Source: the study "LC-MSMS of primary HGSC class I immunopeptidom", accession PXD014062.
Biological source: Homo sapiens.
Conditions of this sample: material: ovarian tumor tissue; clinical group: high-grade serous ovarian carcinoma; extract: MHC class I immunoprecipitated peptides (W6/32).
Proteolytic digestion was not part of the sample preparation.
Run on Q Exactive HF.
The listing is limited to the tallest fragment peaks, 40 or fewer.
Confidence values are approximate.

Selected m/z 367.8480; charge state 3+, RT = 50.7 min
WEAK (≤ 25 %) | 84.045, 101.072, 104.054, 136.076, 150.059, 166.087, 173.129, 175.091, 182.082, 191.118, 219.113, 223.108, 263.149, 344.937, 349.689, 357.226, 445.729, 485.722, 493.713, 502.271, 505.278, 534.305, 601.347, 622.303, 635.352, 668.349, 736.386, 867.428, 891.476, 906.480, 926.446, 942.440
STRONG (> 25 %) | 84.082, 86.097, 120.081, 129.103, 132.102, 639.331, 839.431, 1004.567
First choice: RPRDNPMCL (prob. 0.99)
Mods: none; Chemical formula: C44H76N16O13S2; Calculated mass: 1100.5219 Da; Mass error: +0.2 ppm; Intensity explained: 39%
Fragment assignments: 132.102 (y1) | 263.149 (b4^2) | 639.331 (b5) | 736.386 (b6) | 867.428 (b7) | 485.722 (b8^2) | 622.303 (b5-NH3) | 839.431 (a7) | 86.097 (imm. L/I) | 104.054 (imm. M)